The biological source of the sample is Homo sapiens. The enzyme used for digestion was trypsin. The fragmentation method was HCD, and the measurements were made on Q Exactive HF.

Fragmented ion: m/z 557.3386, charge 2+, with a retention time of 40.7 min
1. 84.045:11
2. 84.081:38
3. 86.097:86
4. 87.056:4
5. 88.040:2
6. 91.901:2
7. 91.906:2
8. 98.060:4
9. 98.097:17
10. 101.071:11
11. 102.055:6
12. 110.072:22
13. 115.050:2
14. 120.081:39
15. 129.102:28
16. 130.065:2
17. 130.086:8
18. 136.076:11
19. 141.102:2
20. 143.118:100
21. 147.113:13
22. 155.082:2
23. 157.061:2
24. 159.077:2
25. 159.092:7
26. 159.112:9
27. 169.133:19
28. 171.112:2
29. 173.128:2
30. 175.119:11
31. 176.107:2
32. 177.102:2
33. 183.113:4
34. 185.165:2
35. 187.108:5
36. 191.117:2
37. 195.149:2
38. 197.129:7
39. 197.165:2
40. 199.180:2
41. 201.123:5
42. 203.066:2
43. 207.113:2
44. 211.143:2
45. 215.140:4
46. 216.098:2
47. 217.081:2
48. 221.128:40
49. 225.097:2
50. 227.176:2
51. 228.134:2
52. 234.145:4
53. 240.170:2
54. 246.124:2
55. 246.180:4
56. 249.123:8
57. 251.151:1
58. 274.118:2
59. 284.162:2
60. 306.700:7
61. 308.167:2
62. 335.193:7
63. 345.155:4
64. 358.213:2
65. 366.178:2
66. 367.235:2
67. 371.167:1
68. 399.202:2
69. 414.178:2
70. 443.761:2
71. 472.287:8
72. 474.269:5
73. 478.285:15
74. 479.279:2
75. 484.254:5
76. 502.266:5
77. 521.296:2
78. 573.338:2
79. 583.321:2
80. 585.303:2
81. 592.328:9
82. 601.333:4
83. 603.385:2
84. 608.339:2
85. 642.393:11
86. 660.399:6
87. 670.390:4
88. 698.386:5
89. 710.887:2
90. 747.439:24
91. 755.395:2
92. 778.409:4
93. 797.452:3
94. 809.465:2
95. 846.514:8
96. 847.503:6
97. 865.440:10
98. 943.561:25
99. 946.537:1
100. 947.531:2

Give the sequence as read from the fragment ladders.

From precursor m/z 557.3386 and charge 2+, the neutral mass comes to 1112.663 Da.

From a start of water plus a proton (19.018), the y ions read from the C-terminal end:
y1 147.113: +128.095 = K
y2 246.180: +99.067 = V
y 603.385: +357.205 = residues left unassigned
y 660.399: +57.014 = G
y 747.439: +87.040 = S
y 846.514: +99.075 = V
y 943.561: +97.047 = P
Going from the last y ion to the whole peptide (MH+): 170.11 = L/I with the terminal +57.02

b-ion series, N-terminus onward, starting at 1.007 (a proton):
b1 171.112: +170.105 = L/I with the terminal +57.02
b3 367.235: +196.123 = a mass that would fit P + V
b 608.339: +241.104 = residues left unassigned
b 755.395: +147.056 = F
MH+ minus water minus the last b ion: 340.26 = residues left unassigned

From b 608.339, y 603.385 and the neutral mass: 97.05 = P
From b 755.395, y 246.180 and the neutral mass: 113.10 = L/I

The matching sequence is (cam)-IPVSGPFLVK, which has a calculated mass of 1112.659 Da. The mass differences alone cannot distinguish L from I.

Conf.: probable, 90%
Fragment assignments: 147.113 -> y1 +K, 246.180 -> y2 +V, 603.385 -> y5 +PFL, 660.399 -> y6 +G, 747.439 -> y7 +S, 846.514 -> y8 +V, 943.561 -> y9 +P, 472.287 -> y9(2+), 171.112 -> b1 +(cam)-I, 367.235 -> b3 +PV, 608.339 -> b6 +SGP, 755.395 -> b7 +F, 129.102 -> y1-H2O, 130.086 -> y1-NH3, 143.118 -> a1, 240.170 -> a2, 155.082 -> internal GP, 159.112 -> internal VS-CO, 169.133 -> internal PV-CO, 187.108 -> internal VS, 197.129 -> internal PV, 284.162 -> internal PVS, 358.213 -> internal PFL, 585.303 -> internal PVSGPF, 84.081 -> imm. K-NH3, 86.097 -> imm. L/I, 120.081 -> imm. F